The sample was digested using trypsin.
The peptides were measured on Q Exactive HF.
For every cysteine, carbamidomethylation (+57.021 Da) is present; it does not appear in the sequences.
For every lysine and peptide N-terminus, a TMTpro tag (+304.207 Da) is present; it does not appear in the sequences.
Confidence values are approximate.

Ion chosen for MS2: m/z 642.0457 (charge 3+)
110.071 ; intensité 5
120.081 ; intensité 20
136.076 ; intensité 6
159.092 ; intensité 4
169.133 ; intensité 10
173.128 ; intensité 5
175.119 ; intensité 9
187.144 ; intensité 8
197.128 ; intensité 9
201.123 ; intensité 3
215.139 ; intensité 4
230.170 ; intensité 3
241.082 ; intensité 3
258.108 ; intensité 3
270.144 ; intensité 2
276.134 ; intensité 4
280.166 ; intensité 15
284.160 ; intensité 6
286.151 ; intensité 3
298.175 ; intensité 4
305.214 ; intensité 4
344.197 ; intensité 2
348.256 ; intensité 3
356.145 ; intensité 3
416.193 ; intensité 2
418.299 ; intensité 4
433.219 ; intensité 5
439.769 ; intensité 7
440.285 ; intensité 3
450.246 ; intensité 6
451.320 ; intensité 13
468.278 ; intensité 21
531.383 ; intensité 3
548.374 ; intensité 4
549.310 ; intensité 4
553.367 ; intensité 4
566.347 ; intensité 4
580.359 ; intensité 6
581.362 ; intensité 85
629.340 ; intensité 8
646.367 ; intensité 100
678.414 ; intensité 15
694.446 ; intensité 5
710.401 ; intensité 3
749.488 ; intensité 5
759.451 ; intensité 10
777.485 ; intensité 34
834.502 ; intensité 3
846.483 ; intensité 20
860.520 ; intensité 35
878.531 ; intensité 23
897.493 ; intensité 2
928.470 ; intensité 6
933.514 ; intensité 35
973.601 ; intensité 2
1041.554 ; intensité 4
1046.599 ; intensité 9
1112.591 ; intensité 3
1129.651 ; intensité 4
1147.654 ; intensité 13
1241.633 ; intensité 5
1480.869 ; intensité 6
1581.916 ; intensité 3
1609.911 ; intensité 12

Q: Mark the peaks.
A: {"y1 +R": 175.119, "y3 +FQ": 450.246, "y4 +V": 549.310, "y5 +P": 646.367, "y6 +I": 759.451, "y7 +S": 846.483, "y8 +S": 933.514, "y9 +L": 1046.599, "y10 +T": 1147.654, "b1 +Y": 468.278, "b2 +L": 581.362, "b3 +P": 678.414, "b4 +V": 777.485, "b5 +T": 878.531, "y2-NH3": 286.151, "y3-NH3": 433.219, "y5-NH3": 629.340, "b5-H2O": 860.520, "b6-H2O": 973.601, "a1": 440.285, "a2": 553.367, "a4": 749.488, "int. PV-CO": 169.133, "int. VT-CO": 173.128, "int. TL-CO": 187.144, "int. PV": 197.128, "int. VT": 201.123, "int. TL": 215.139, "int. FQ": 276.134, "int. PVT-H2O": 280.166, "int. PVT": 298.175, "int. PVF": 344.197, "imm. F": 120.081, "imm. Y": 136.076, "intact tag": 305.214}

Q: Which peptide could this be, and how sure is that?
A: YLPVTLSSIPVFQR [firm]

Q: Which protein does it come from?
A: Glucosidase II alpha subunit (Ganab, D3ZAN3), residues 814 to 827; number of other genes with the same peptide: 1.

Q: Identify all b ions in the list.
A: b1, b2, b3, b4 and b5.

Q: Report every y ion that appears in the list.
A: y1, y3, y4, y5, y6, y7, y8, y9 and y10.

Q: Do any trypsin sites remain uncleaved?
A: None present.